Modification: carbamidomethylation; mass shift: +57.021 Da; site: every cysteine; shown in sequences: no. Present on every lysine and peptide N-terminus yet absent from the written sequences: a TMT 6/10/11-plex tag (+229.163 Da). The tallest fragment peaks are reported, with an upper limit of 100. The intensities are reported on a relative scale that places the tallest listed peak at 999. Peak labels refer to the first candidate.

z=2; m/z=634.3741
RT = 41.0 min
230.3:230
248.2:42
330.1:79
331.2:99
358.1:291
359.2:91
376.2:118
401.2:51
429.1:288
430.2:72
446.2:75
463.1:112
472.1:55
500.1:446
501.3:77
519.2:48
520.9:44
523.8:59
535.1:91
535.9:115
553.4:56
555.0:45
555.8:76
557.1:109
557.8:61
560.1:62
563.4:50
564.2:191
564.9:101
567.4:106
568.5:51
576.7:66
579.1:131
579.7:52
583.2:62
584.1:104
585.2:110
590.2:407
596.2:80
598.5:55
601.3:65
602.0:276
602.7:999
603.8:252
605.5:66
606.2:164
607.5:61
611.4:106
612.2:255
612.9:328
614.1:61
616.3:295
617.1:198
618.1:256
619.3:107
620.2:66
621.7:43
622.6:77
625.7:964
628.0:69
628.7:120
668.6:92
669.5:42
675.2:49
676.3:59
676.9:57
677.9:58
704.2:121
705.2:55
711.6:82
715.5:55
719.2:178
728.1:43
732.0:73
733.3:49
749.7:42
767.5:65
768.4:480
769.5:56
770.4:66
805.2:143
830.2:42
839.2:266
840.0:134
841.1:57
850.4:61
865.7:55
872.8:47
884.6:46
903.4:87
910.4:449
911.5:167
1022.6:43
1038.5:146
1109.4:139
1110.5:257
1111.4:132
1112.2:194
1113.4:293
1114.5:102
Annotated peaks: 330.1 a1 | 358.1 b1 | 359.2 b1+i | 376.2 y1 | 429.1 b2 | 430.2 b2+i | 446.2 y2-17 | 463.1 y2 | 472.1 a3 | 500.1 b3 | 501.3 b3+i | 557.1 b4 | 564.2 y3 | 625.7 precursor-18^2 | 704.2 b5 | 705.2 b5+i | 768.4 y5 | 769.5 y5+i | 805.2 b6 | 839.2 y6 | 910.4 y7 | 911.5 y7+i
Proposed sequence: QAAGFTSK (near certain)
PTMs: only the fixed ones
Calculated monoisotopic mass: 1266.7338 Da
Cleavages seen: 7 of 7
Protein: Sorting nexin-29 (Snx29, Q9D3S3)
Location: 72-79
Order not shown by the fragments: none

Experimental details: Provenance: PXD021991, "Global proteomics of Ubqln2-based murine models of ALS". Species listed for the study: Homo sapiens and Mus musculus. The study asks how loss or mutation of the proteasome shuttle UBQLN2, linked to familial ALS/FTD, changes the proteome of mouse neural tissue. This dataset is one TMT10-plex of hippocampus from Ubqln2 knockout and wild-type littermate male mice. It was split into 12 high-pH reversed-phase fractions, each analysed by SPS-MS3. Experimental condition: material: hippocampus; tmt channels: Ubqln2 knockout and wild type littermates mixed; method: TMT10-plex SPS-MS3, Orbitrap Fusion; fraction: 10. For digestion, trypsin was used. Fragmentation technique: CID. Fragments were measured at unit resolution, so match them within 0.5 m/z.